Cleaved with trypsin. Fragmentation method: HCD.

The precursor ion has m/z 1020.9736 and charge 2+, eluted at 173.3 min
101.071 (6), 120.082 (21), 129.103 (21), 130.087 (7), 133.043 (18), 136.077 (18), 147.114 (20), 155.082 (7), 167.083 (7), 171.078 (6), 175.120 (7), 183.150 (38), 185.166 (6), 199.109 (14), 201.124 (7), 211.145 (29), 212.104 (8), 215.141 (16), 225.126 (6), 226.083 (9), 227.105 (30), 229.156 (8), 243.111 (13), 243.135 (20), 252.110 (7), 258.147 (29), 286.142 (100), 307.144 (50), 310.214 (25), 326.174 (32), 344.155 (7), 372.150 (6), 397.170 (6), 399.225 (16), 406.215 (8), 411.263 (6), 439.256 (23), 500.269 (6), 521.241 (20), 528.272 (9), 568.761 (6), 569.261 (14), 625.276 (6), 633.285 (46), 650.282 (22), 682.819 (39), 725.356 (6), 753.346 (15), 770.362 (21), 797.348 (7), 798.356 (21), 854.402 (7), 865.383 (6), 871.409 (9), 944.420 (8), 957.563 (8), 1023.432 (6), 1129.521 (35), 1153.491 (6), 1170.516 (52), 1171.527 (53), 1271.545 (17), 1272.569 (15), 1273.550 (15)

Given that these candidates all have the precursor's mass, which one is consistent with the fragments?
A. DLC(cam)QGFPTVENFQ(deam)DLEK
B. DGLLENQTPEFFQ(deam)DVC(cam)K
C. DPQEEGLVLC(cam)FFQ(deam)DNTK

B
b and y ion matches: 1 for A, 14 for B and 3 for C.

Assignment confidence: 0.99
Assignments: y1 147.114, y2 307.144, y3 406.215, y4 521.241, y5 650.282, y6 797.348, y7 944.420, y9 1170.516, y10 1271.545, b3 286.142, b4 399.225, b5 528.272, b7 770.362, b8 871.409, y1-H2O 129.103, y1-NH3 130.087, y9-NH3 1153.491, b6-NH3 625.276, b7-NH3 753.346, b8-NH3 854.402, a3 258.147, a5 500.269, internal NQT 344.155, internal ENQ 372.150, Q immonium 101.071, F immonium 120.082, C(cam) immonium 133.043, y9 isotope 1171.527